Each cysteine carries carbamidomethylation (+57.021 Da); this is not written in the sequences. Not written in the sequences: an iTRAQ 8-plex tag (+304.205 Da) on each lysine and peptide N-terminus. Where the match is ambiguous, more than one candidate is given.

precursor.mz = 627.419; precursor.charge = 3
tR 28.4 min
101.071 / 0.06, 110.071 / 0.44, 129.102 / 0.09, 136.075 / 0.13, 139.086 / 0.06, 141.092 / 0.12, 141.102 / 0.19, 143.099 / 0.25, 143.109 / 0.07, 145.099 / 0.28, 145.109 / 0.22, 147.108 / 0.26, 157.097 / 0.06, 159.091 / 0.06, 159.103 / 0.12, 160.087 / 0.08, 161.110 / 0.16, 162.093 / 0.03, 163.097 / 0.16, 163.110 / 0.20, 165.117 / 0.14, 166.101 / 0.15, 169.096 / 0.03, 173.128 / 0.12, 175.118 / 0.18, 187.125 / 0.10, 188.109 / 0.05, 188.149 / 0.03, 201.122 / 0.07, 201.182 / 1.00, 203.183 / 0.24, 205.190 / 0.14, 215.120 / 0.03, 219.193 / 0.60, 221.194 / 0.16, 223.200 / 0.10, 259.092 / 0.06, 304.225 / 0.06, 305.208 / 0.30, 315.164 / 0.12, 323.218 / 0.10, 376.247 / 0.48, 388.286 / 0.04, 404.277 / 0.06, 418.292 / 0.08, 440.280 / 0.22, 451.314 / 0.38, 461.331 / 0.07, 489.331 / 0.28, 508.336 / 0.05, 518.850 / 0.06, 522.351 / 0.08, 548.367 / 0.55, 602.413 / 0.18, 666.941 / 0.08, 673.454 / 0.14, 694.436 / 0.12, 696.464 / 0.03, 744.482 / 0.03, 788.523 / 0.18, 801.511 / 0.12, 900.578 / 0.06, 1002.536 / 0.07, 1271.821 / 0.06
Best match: ALLAAGVKPK (secure)
Mods: only the fixed ones
Backbone bonds with an ion: 9 of 9
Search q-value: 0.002
Protein: Nucleoside-diphosphate kinase (PCOR1329_LOCUS18876, A0ABN9RCM9)
Protein positions: 253-262
Stretches of unproven order: none
Peak labels:
101.071 / 0.06 <n/a>, 110.071 / 0.44 <n/a>, 129.102 / 0.09 <n/a>, 136.075 / 0.13 <n/a>, 139.086 / 0.06 <n/a>, 141.092 / 0.12 <n/a>, 141.102 / 0.19 <n/a>, 143.099 / 0.25 <n/a>, 143.109 / 0.07 <n/a>, 145.099 / 0.28 <n/a>, 145.109 / 0.22 <n/a>, 147.108 / 0.26 <n/a>, 157.097 / 0.06 <n/a>, 159.091 / 0.06 <n/a>, 159.103 / 0.12 <n/a>, 160.087 / 0.08 <n/a>, 161.110 / 0.16 <n/a>, 162.093 / 0.03 <n/a>, 163.097 / 0.16 <n/a>, 163.110 / 0.20 <n/a>, 165.117 / 0.14 <n/a>, 166.101 / 0.15 <n/a>, 169.096 / 0.03 <n/a>, 173.128 / 0.12 <n/a>, 175.118 / 0.18 <n/a>, 187.125 / 0.10 <n/a>, 188.109 / 0.05 <n/a>, 188.149 / 0.03 <n/a>, 201.122 / 0.07 <n/a>, 201.182 / 1.00 <n/a>, 203.183 / 0.24 <n/a>, 205.190 / 0.14 <n/a>, 215.120 / 0.03 <n/a>, 219.193 / 0.60 <n/a>, 221.194 / 0.16 <n/a>, 223.200 / 0.10 <n/a>, 259.092 / 0.06 <n/a>, 304.225 / 0.06 <n/a>, 305.208 / 0.30 <intact tag>, 315.164 / 0.12 <n/a>, 323.218 / 0.10 <n/a>, 376.247 / 0.48 <b(1)>, 388.286 / 0.04 <n/a>, 404.277 / 0.06 <n/a>, 418.292 / 0.08 <n/a>, 440.280 / 0.22 <n/a>, 451.314 / 0.38 <y(1)>, 461.331 / 0.07 <a(2)>, 489.331 / 0.28 <b(2)>, 508.336 / 0.05 <n/a>, 518.850 / 0.06 <n/a>, 522.351 / 0.08 <n/a>, 548.367 / 0.55 <y(2)>, 602.413 / 0.18 <b(3)>, 666.941 / 0.08 <b(8)²⁺>, 673.454 / 0.14 <b(4)>, 694.436 / 0.12 <n/a>, 696.464 / 0.03 <y(8)²⁺>, 744.482 / 0.03 <b(5)>, 788.523 / 0.18 <n/a>, 801.511 / 0.12 <b(6)>, 900.578 / 0.06 <b(7)>, 1002.536 / 0.07 <n/a>, 1271.821 / 0.06 <n/a>

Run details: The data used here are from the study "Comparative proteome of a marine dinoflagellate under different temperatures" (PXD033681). Sample source (organism): Prorocentrum donghaiense. The sample: material: cells; medium: K medium in filtered seawater (30 psu); itraq mix: 19, 22, 25 and 28 °C, two biological replicates each. The enzyme used for digestion was trypsin. Fragmentation was carried out by HCD, with Q Exactive as the instrument.